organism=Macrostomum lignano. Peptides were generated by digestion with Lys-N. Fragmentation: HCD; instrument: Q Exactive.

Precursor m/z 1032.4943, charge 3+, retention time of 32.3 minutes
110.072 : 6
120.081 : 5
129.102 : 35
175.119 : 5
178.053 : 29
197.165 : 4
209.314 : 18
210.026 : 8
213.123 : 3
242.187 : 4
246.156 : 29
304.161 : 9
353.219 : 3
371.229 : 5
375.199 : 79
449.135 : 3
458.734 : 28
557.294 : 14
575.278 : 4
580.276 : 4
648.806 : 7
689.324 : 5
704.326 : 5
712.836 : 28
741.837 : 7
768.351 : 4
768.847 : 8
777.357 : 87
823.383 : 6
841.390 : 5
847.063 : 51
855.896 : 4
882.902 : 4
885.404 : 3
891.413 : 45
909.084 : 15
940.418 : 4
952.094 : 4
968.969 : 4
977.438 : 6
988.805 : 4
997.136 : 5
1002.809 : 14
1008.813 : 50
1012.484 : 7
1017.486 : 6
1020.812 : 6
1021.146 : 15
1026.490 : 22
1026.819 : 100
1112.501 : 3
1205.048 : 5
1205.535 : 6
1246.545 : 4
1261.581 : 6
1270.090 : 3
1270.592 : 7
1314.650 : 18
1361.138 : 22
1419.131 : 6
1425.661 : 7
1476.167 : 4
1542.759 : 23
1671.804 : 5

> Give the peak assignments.
246.156 -> y2 +RA, 375.199 -> y3 +E, 575.278 -> y5 +AE, 689.324 -> y6 +N, 458.734 -> y8^2+ +AR, 580.276 -> y10^2+ +NE, 648.806 -> y11^2+ +H, 712.836 -> y12^2+ +Q, 777.357 -> y13^2+ +E, 891.413 -> y15^2+ +LD, 977.438 -> y17^2+ +GD, 1270.090 -> y22^2+, 909.084 -> y24^3+ +AD, 952.094 -> y25^3+ +E, 242.187 -> b2 +KL, 371.229 -> b3 +E, 557.294 -> b5 +AD, 1314.650 -> b12, 1542.759 -> b14 +LD, 1671.804 -> b15 +E, 968.969 -> b17^2+ +QH, 1361.138 -> b24^2+, 1425.661 -> b25^2+ +E, 704.326 -> y12-17^2+, 768.351 -> y13-18^2+, 768.847 -> y13-17^2+, 882.902 -> y15-17^2+, 940.418 -> y16-17^2+, 1112.501 -> y19-17^2+, 1261.581 -> y22-17^2+, 1419.131 -> y25-17^2+, 353.219 -> b3-18, 213.123 -> b4-17^2+, 1026.490 -> precursor-18^3+, 1026.819 -> precursor-17^3+, 110.072 -> immonium H, 1270.592 -> y22^2+ M+1

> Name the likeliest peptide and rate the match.
KLEADINAMRGDLDEQHNEARNAEERA - 99%